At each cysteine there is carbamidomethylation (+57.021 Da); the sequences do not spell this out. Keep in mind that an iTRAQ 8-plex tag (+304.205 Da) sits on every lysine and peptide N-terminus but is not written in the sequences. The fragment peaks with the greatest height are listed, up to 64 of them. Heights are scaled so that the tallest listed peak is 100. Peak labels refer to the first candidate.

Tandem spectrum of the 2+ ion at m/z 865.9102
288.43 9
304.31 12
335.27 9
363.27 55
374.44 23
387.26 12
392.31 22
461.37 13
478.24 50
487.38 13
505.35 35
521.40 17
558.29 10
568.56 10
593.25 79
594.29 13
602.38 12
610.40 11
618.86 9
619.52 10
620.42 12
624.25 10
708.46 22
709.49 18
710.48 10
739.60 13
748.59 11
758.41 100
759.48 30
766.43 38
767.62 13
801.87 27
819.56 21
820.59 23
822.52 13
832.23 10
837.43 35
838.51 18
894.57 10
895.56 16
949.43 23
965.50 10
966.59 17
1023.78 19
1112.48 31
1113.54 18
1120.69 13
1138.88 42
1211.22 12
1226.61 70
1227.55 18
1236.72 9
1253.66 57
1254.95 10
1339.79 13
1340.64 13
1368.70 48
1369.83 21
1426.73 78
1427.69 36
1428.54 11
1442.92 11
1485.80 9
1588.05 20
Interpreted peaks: {"y3": 363.27, "y4": 478.24, "y5": 593.25, "y6": 708.46, "y7": 837.43, "y8": 965.50, "y9": 1112.48, "y10": 1226.61, "b1": 392.31, "b2": 505.35, "b3": 619.52, "b4": 766.43, "b5": 894.57, "b8": 1253.66, "b9": 1368.70, "b2-H2O": 487.38, "b3-NH3": 602.38, "b4-H2O": 748.59, "b7-H2O": 1120.69, "b8-NH3": 1236.72, "y5 13C": 594.29, "b4 13C": 767.62, "y7 13C": 838.51, "y9 13C": 1113.54, "y10 13C": 1227.55, "b9 13C": 1369.83}
Candidate: SLNFQEDDDTSR [99%]
PTMs: only the fixed ones
Chemical formula: C64[13C]7H111N20[15N]O29
Backbone bonds with an ion: 9 of 11
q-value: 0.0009
Neutral mass: 1729.806 Da
Residues the ladder does not order: T10-R12

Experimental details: Sample: Rattus rattus. Sample conditions: material: INS-1E insulinoma cells; strain: INS-1E. Digestion enzyme: trypsin. Tandem mass spectra were obtained on LTQ Orbitrap Velos by means of CID fragmentation. Low-resolution MS/MS; allow 0.5 m/z on fragment masses.